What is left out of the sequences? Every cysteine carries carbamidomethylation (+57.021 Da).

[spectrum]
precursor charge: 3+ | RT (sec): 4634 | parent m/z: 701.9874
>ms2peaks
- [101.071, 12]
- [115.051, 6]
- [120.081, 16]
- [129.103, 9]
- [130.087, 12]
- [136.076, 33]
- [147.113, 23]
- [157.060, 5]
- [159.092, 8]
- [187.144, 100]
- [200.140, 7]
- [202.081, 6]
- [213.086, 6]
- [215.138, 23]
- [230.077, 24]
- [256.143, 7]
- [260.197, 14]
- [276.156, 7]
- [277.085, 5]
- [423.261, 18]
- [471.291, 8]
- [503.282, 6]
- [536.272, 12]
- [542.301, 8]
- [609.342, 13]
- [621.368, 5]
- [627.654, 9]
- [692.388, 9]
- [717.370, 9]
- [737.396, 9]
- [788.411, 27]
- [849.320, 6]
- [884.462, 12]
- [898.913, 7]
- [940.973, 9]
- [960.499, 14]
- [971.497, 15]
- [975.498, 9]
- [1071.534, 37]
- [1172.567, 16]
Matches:
#1 TITDYYEM[Oxidation]PWADVNIEK - 0.90
Modifications: oxidation on M8; Monoisotopic mass: 2102.9507 Da; Source protein: Male fertility factor kl3 (kl-3, A8Y5B7); Protein's organism: Drosophila melanogaster; Measured neutral mass: 2102.940 Da; Order taken from the database: T1-I2, T3-M8, P9-W10, D12-V13, N14-I15
Ions assigned: y1-H2O at 129.103 | y1-NH3 at 130.087 | Imm-Y at 136.076 | y1 at 147.113 | Imm-W at 159.092 | a2 at 187.144 | b2 at 215.138 | y2 at 276.156 | internal-EM[Oxidation] at 277.085 | y4 at 503.282 | y9²⁺ at 536.272 | y6 at 717.370 | y7 at 788.411 | y9 at 1071.534

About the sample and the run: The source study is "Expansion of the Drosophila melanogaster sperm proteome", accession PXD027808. Organism of origin: Drosophila melanogaster. The sample: strain: w1118; material: sperm from seminal vesicles; time: 7 days old; medium: cornmeal medium. Digestion was done with trypsin. Recorded on Q Exactive.